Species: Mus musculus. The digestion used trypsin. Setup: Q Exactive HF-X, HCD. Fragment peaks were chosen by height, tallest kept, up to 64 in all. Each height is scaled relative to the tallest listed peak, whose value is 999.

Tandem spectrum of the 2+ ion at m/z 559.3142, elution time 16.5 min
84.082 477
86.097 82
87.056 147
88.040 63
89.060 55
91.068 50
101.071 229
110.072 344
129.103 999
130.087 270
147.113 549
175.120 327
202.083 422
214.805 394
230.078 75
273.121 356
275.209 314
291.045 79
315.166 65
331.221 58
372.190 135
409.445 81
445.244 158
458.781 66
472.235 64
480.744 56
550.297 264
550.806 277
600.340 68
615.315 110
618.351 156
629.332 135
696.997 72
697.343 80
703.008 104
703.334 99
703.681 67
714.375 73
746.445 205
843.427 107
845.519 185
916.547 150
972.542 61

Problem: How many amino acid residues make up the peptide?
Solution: It contains 10 residues.

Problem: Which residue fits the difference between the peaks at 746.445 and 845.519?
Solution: The two peaks differ by 99.074; this matches valine (V), residue mass 99.068.

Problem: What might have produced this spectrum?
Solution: NSAVKDVEKK [99%]

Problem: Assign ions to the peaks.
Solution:
| m/z | ion |
|---|---|
| 147.113 | y1 |
| 275.209 | y2 |
| 618.351 | y5 |
| 746.445 | y6 |
| 845.519 | y7 |
| 916.547 | y8 |
| 458.781 | y8++ |
| 202.083 | b2 |
| 273.121 | b3 |
| 372.190 | b4 |
| 615.315 | b6 |
| 714.375 | b7 |
| 843.427 | b8 |
| 129.103 | y1-H2O |
| 130.087 | y1-NH3 |
| 600.340 | y5-H2O |
| 697.343 | b7-NH3 |
| 87.056 | a1 |
| 550.806 | prec-NH3++ |
| 84.082 | Imm-K-NH3 |
| 88.040 | Imm-D |

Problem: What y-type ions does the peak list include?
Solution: y1, y2, y5, y6, y7 and y8.

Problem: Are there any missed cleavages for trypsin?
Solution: After K5 and K9; 2 in total.

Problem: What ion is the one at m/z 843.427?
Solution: That peak, m/z 843.427, is b8: the first 8 residues (NSAVKDVE), charge 1+.